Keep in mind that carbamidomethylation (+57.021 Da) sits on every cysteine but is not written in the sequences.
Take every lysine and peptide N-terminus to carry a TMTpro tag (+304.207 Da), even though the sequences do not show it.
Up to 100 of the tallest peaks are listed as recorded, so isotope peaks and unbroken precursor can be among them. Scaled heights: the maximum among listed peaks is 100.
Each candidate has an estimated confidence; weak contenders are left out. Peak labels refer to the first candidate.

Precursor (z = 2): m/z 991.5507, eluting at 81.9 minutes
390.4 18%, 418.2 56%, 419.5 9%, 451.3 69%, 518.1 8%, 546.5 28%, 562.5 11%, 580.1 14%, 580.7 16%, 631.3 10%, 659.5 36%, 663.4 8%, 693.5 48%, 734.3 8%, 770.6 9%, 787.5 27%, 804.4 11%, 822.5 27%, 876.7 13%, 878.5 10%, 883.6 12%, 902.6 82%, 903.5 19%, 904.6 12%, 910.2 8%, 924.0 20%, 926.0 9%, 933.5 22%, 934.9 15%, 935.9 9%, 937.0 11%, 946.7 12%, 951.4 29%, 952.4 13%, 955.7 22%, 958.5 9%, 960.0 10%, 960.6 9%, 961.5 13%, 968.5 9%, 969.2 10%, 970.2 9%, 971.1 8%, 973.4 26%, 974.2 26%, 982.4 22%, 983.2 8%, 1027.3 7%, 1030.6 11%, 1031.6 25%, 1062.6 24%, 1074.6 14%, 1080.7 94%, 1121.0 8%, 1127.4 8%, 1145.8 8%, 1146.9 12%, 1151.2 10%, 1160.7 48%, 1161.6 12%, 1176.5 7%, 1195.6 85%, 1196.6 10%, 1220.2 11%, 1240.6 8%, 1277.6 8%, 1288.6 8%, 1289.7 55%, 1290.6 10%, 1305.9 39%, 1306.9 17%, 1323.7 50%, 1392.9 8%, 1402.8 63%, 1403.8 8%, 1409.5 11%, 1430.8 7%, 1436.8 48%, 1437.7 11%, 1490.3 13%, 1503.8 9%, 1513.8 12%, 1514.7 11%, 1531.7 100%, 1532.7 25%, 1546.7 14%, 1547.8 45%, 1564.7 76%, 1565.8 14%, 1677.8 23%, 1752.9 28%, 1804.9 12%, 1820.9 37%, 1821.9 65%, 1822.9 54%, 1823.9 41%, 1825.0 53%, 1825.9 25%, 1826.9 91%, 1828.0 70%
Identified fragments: 1531.7 -> b10; 1080.7 -> y6; 1195.6 -> y7; 902.6 -> b5; 1564.7 -> y10; 451.3 -> y1; 1402.8 -> b9; 418.2 -> b1; 1289.7 -> b8; 1323.7 -> y8; 693.5 -> y3; 1436.8 -> y9; 1160.7 -> b7; 1547.8 -> y10-NH3; 659.5 -> b3; 546.5 -> b2; 787.5 -> b4; 822.5 -> y4; 1532.7 -> b10 iso1; 1031.6 -> b6; 1062.6 -> y6-H2O; 982.4 -> prec-H2O^2+; 933.5 -> y5-H2O; 903.5 -> b5 iso1; 390.4 -> a1; 1565.8 -> y10 iso1; 1161.6 -> b7 iso1; 1513.8 -> b10-H2O; 1437.7 -> y9 iso1; 1514.7 -> b10-H2O iso1; 1196.6 -> y7 iso1; 1290.6 -> b8 iso1; 770.6 -> b4-NH3; 1503.8 -> a10; 1403.8 -> b9 iso1
Leading candidate: IQLQDEEELEK [secure, 99%]
Modifications: only the fixed ones
Mass error: +0.2 ppm
Explained intensity: 53%
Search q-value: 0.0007
Protein's organism: Mus musculus

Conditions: Sampled organism(s): Mus musculus. Sample details: material: liver; mixed channels: liver from 8 mouse strains (129S1/SvImJ, A/J, C57BL/6J, CAST/EiJ, NOD/ShiLtJ, NZO/HlLtJ, PWK/PhJ, WSB/EiJ). Proteins were subjected to digestion with trypsin. MS/MS on Orbitrap Eclipse, fragmentation by CID. MS2 resolution: low (0.5 m/z tolerance).